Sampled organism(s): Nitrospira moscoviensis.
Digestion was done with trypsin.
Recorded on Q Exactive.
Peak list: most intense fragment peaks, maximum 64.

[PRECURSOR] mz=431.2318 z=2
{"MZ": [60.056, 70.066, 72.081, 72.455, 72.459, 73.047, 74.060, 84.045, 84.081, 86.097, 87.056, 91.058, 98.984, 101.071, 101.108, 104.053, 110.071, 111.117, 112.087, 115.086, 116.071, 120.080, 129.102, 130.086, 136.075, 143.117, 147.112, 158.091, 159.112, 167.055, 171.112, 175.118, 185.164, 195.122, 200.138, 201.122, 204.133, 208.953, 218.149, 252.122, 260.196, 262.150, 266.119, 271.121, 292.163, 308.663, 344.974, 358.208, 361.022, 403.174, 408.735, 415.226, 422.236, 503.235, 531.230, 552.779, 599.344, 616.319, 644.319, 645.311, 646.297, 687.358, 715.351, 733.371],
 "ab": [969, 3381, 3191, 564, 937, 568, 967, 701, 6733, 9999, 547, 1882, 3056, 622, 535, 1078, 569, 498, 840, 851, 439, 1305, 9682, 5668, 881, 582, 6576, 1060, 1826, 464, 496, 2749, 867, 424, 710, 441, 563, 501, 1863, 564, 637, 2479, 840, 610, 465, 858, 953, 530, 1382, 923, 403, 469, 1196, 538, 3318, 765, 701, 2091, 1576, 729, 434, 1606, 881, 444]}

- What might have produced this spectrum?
  #1 MRDQLAK: fairly confident

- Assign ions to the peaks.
  imm Q-17 = 84.045, imm K-17 = 84.081, imm L/I = 86.097, imm Q = 101.071, imm K = 101.108, imm M = 104.053, imm R-17 = 112.087, y1-18 = 129.102, y1-17 = 130.086, y1 = 147.112, y2-18 = 200.138, y2-17 = 201.122, y2 = 218.149, b4^2 = 266.119, b2-17 = 271.121, b3 = 403.174, a4 = 503.235, b4 = 531.230, a5 = 616.319, b5 = 644.319, a6 = 687.358, b6 = 715.351

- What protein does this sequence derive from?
  Orotate phosphoribosyltransferase (pyrE, A0A0K2G6V4), residues 1 to 7.

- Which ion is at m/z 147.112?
  That's y1 at m/z 147.112, in other words the last residue (K), charge 1+.

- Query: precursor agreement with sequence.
  The mass error is -5.5 ppm, as the calculated m/z is 431.2342.